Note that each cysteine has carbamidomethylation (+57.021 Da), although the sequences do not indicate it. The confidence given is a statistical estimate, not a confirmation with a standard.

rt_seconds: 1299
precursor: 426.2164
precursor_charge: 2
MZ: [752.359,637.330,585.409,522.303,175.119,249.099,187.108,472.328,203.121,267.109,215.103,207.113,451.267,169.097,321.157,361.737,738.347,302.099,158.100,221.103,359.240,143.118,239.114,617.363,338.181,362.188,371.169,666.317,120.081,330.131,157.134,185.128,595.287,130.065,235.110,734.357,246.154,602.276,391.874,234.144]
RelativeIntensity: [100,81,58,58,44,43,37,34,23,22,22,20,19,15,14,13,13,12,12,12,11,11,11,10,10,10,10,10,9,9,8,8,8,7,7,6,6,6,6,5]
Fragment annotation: 752.359 y6, 637.330 y5, 522.303 y4, 175.119 y1, 187.108 a2, 215.103 b2, 451.267 y3, 321.157 y2-NH3, 302.099 int DDA, 338.181 y2, 330.131 b3, 157.134 int AL-CO, 185.128 int AL
Hits:
* VDDALYR (99%)
Mods: none | Molecular formula: C37H58N10O13 | Theoretical neutral mass: 850.4185 Da | Matched intensity: 51% | Backbone bonds with an ion: 6 of 6 | Protein: Diguanylate cyclase DgcM (dgcM, Q8X8Q3) | Protein's organism: Escherichia coli | Precursor neutral mass: 850.418 Da

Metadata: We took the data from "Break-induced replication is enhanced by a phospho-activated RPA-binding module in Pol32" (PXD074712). The study's record names Escherichia coli and Saccharomyces cerevisiae. Proteolytic enzyme: trypsin. The mass spectrometer used was Orbitrap Exploris 480, with HCD as the fragmentation method.